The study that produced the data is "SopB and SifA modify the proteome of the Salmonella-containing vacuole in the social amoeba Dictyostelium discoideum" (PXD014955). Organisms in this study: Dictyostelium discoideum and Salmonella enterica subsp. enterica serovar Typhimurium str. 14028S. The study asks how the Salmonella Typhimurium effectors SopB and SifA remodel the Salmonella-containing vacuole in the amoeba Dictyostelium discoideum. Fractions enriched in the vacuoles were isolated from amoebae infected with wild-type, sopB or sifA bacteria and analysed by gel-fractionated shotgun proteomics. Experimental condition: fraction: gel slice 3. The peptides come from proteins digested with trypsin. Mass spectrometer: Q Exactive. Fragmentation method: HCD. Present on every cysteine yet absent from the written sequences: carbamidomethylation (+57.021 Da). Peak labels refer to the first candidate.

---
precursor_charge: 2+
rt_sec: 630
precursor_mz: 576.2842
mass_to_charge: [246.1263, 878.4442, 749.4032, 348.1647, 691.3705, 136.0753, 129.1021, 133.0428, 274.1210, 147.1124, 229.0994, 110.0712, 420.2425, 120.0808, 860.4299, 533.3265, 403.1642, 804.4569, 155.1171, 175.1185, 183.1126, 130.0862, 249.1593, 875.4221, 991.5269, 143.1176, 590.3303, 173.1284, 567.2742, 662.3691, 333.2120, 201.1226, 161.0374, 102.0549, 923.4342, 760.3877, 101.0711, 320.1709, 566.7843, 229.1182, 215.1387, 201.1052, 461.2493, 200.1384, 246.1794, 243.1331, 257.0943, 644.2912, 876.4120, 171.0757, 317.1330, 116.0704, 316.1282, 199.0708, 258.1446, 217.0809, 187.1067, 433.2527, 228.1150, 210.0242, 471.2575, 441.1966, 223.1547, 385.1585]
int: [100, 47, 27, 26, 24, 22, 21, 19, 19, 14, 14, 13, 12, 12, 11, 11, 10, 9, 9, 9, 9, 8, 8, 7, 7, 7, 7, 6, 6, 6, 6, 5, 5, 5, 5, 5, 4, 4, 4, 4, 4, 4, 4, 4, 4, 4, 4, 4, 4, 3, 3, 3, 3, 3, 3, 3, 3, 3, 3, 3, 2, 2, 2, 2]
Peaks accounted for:
m/z 147.1124: y1 +K
m/z 246.1794: y2 +V
m/z 333.2120: y3 +S
m/z 420.2425: y4 +S
m/z 533.3265: y5 +L
m/z 662.3691: y6 +E
m/z 749.4032: y7 +S
m/z 878.4442: y8 +E
m/z 991.5269: y9 +L
m/z 274.1210: b2 +CL
m/z 403.1642: b3 +E
m/z 129.1021: y1-H2O
m/z 130.0862: y1-NH3
m/z 860.4299: y8-H2O
m/z 133.0428: a1
m/z 246.1263: a2
m/z 567.2742: precursor-H2O 2+
m/z 173.1284: int. LS-CO
m/z 183.1126: int. LS-H2O
m/z 187.1067: int. SV
m/z 199.0708: int. ES-H2O
m/z 201.1226: int. LS
m/z 215.1387: int. LE-CO
m/z 217.0809: int. ES
m/z 243.1331: int. LE
m/z 102.0549: Imm-E
Best match: CLESELSSVK 99%
Mods: only the fixed ones
Chemical formula: C47H82N12O19S
Theoretical neutral mass: 1150.5540 Da
Error: -0.1 ppm
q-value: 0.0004
Species: Dictyostelium discoideum
Neutral mass: 1150.554 Da
Residues the ladder does not order: none